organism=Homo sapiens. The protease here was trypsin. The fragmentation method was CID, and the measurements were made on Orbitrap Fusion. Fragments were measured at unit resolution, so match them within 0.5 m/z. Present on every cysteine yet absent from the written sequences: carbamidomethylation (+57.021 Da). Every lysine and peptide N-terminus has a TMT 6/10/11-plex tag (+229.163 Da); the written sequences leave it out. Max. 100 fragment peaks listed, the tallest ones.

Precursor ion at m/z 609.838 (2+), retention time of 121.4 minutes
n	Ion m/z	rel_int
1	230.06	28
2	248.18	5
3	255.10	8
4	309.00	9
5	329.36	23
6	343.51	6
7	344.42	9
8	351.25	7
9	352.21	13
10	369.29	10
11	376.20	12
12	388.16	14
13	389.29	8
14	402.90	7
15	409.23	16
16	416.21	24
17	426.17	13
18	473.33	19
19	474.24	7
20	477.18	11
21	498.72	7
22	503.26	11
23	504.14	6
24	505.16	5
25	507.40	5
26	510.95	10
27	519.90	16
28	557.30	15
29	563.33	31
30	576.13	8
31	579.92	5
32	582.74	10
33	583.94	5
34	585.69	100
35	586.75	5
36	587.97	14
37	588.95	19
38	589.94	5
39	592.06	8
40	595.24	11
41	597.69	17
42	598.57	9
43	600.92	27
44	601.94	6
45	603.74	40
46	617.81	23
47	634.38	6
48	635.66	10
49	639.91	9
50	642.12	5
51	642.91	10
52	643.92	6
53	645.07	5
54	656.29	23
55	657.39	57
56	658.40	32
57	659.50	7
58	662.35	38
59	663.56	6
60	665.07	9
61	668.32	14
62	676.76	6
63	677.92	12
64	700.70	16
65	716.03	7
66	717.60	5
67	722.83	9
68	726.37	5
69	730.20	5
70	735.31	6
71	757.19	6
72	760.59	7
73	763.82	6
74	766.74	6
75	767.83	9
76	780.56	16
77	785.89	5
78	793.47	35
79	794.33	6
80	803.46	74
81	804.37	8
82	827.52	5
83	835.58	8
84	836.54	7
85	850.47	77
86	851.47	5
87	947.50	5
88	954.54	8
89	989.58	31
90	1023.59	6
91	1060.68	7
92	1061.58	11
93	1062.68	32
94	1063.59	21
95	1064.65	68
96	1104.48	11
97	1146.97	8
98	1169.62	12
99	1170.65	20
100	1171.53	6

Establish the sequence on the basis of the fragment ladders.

Precursor (2+) at m/z 609.838: neutral mass 1217.661 Da.

The y ions, taken from the C-terminus, build up from water plus a proton (19.018):
y ion 369.29: +350.27 = a gap that this step does not resolve
y ion 426.17: +56.88 = G
y ion 557.30: +131.13 = M
y ion 656.29: +98.99 = V
y ion 803.46: +147.17 = F
From the end of the y ladder to the whole peptide (MH+): 415.21 = W with the terminal +229.16

Here is the b series, read from the N-terminus and starting from a proton (1.007):
b1 416.21: +415.20 = W with the terminal +229.16
b2 563.33: +147.12 = F
b3 662.35: +99.02 = V
b4 793.47: +131.12 = M
b5 850.47: +57.00 = G
b6 947.50: +97.03 = P
Delta mass, final b ion to full peptide (MH+ minus water): 253.16 = a mass that would fit P + R

That gives WFVMGP{253.16}; these steps do not settle the rest.

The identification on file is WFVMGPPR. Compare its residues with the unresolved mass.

The gap of 253.16 is PR, calculated 253.154.
Peptide mass: 1217.658 Da (calculated).

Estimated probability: 99%
Explained peaks: 850.47 b5, 803.46 y7, 662.35 b3, 793.47 b4, 563.33 b2, 600.92 p-H2O^2, 416.21 b1, 656.29 y6, 409.23 y4-NH3, 557.30 y5, 426.17 y4, 352.21 y3-NH3, 369.29 y3, 804.37 y7 M+1, 351.25 y3-H2O, 794.33 b4 M+1, 634.38 a3, 851.47 b5 M+1, 947.50 b6